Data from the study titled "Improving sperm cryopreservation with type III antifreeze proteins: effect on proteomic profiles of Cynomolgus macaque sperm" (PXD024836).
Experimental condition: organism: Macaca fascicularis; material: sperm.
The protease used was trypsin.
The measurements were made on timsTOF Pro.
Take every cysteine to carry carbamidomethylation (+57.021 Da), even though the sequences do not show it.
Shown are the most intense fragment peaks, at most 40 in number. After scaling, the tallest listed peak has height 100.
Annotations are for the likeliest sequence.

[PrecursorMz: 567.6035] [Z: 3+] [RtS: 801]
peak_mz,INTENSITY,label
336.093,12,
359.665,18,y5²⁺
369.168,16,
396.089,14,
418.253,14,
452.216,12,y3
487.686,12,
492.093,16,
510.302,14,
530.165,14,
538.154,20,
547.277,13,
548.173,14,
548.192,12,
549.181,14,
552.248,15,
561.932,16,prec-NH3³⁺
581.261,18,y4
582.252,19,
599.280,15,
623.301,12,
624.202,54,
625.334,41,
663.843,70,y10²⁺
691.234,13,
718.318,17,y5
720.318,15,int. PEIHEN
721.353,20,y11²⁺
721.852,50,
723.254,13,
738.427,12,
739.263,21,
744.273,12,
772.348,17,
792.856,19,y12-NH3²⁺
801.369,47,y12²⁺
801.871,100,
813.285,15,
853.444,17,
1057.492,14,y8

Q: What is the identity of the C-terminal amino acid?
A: The residue is arginine (R).

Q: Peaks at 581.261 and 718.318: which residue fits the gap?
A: The spacing of 137.057 matches histidine (H), whose residue mass is 137.059.

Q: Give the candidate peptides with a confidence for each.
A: VCDIRPEIHENYR
Estimated probability: 0.99

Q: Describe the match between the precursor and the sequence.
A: The calculated m/z comes out at 567.6106, for an error of -12.5 ppm.

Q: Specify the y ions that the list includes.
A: y3, y4, y5, y8, y10, y11 and y12.

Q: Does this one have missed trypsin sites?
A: None present.